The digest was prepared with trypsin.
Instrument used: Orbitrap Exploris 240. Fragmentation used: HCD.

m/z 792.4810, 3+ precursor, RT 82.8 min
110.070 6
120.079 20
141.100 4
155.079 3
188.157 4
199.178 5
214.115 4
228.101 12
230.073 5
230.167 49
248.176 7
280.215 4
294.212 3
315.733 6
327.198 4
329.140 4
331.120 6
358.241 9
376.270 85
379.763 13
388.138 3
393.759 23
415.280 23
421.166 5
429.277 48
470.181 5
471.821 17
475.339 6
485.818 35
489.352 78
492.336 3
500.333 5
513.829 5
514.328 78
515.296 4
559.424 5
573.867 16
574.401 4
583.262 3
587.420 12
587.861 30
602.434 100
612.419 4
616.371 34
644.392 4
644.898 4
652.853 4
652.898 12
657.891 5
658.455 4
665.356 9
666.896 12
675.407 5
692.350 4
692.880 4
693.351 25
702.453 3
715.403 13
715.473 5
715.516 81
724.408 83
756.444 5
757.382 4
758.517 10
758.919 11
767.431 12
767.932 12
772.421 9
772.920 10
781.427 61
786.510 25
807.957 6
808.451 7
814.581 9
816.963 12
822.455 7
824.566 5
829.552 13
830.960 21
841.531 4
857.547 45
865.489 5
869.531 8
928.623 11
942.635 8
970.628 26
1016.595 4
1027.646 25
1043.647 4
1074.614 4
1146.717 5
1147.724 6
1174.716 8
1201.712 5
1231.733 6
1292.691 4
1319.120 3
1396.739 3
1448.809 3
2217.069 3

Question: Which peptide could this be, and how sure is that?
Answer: [TMT6plex]-K[TMT6plex]AGAALGFGTDNVILIK[TMT6plex]
Estimated confidence: almost certain, 99%
Competing matches: none found

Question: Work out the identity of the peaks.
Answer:
376.270	y(1)
489.352	y(2)
602.434	y(3)
715.516	y(4)
814.581	y(5)
928.623	y(6)
1043.647	y(7)
1201.712	y(9)
587.420	b(1)
294.212	b(1)(2+)
658.455	b(2)
715.473	b(3)
358.241	b(3)(2+)
786.510	b(4)
393.759	b(4)(2+)
857.547	b(5)
429.277	b(5)(2+)
970.628	b(6)
485.818	b(6)(2+)
1027.646	b(7)
514.328	b(7)(2+)
1174.716	b(8)
587.861	b(8)(2+)
1231.733	b(9)
616.371	b(9)(2+)
666.896	b(10)(2+)
724.408	b(11)(2+)
781.427	b(12)(2+)
830.960	b(13)(2+)
657.891	b(10)-H2O(2+)
715.403	b(11)-H2O(2+)
772.421	b(12)-H2O(2+)
772.920	b(12)-NH3(2+)
822.455	b(13)-NH3(2+)
559.424	a(1)
758.517	a(4)
829.552	a(5)
942.635	a(6)
1146.717	a(8)
214.115	int NV
230.073	int DN
327.198	int NVI
329.140	int DNV
331.120	int TDN
388.138	int GTDN
421.166	int FGTD
120.079	immonium F
230.167	intact tag
1147.724	a(8) isotope

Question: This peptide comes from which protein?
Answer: Glutamate decarboxylase 1 (Gad1, P48318), residues 295 to 311.

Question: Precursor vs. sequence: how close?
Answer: The theoretical value, m/z 792.4925, yields a relative error of -14.5 ppm.